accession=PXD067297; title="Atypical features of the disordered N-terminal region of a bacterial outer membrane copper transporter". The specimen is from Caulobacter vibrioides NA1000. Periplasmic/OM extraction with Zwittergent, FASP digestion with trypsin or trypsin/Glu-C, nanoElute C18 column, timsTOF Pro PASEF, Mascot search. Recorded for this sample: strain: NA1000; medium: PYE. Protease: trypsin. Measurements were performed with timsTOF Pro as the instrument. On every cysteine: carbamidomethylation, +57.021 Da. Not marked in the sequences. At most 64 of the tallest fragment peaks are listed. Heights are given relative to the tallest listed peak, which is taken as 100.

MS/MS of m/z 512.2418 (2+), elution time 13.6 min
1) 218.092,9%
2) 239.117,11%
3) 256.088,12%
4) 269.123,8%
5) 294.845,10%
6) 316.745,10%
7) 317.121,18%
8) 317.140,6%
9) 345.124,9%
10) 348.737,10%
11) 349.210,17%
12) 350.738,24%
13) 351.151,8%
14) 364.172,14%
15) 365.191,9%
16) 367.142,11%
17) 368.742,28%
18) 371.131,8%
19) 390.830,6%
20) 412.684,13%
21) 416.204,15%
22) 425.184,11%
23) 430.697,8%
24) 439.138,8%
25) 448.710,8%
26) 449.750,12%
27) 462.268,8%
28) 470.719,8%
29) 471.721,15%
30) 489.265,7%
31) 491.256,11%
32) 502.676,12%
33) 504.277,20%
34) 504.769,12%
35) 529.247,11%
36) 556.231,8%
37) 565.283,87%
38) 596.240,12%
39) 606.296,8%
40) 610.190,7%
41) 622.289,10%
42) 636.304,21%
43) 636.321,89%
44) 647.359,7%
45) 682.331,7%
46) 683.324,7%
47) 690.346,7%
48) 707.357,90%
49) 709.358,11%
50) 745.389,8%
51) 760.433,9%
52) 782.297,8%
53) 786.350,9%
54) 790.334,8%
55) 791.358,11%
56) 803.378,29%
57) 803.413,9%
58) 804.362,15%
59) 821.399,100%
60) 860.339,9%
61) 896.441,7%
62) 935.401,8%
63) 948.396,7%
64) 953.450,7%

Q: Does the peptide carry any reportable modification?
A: No.

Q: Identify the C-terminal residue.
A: Lysine, written K.

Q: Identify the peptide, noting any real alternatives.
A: AMNAATDTTK, firm

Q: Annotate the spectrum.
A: {"349.210": "y3", "565.283": "y5", "636.321": "y6", "707.357": "y7", "821.399": "y8", "860.339": "b9-NH3"}